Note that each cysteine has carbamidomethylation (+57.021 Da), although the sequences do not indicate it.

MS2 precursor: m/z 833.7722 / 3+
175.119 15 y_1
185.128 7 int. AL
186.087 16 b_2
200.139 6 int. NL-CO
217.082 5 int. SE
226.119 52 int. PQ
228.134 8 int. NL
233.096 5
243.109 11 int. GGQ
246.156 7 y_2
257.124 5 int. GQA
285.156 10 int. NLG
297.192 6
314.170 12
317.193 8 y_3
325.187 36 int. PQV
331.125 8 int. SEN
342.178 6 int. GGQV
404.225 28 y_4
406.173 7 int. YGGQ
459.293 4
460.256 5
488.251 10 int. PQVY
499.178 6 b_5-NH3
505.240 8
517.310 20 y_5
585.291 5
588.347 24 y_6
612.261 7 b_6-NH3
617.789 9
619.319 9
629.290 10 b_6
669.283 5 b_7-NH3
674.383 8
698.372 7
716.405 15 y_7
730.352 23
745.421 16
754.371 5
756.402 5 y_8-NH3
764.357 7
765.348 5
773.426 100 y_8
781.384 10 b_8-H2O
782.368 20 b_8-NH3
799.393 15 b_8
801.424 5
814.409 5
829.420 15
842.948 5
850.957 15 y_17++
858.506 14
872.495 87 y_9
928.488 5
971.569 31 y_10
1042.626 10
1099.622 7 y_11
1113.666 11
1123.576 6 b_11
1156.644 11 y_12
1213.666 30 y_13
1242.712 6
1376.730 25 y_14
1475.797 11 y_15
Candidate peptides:
- GQSENLGLPQVYGGQVVGQALSAAR (confident, 99%)
Formula: C107H175N33O36
Calculated mass: 2498.2877 Da
Precursor mass error: +2.8 ppm
Matched intensity: 77%
Cleavages seen: 18 of 24
Organism: Aliivibrio salmonicida
Precursor neutral mass: 2498.295 Da

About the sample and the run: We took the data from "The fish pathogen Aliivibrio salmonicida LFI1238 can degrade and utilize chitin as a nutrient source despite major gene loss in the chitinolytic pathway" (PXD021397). The specimen is from Aliivibrio salmonicida LFI1238. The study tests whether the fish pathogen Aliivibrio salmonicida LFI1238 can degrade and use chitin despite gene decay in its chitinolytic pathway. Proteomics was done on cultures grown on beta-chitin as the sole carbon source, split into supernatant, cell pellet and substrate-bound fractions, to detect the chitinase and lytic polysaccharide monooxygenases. Enzyme used for proteolysis: trypsin. Spectra from Q Exactive, fragmentation method HCD.